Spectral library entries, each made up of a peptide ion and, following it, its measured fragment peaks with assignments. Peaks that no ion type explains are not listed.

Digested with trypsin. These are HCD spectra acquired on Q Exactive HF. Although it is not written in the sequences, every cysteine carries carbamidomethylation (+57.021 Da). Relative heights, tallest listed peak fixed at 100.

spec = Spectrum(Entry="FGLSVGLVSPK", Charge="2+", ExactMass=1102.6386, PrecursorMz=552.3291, ms2=[(120.081, 96.2, "imm. F"), (129.103, 22.0, "y1-H2O"), (143.118, 12.4, "internal GL-CO"), (147.113, 6.0, "y1"), (171.113, 6.9, "internal GL"), (173.129, 11.1, "internal LS-CO"), (177.103, 12.8, "a2"), (201.124, 7.5, "internal LS"), (205.099, 42.9, "b2"), (226.156, 4.8, "y2-H2O"), (240.137, 3.8, "internal GLS-H2O"), (244.167, 30.5, "y2"), (258.145, 5.5, "internal GLS"), (318.183, 9.4, "b3"), (331.200, 41.1, "y3"), (357.216, 10.1, "internal GLSV"), (387.202, 12.9, "b4-H2O"), (405.214, 5.3, "b4"), (430.268, 11.8, "y4"), (600.374, 71.6, "y6"), (699.443, 36.7, "y7"), (768.471, 4.3, "y8-H2O"), (786.475, 100.0, "y8"), (956.582, 39.3, "y10")])
Assignment confidence: 99%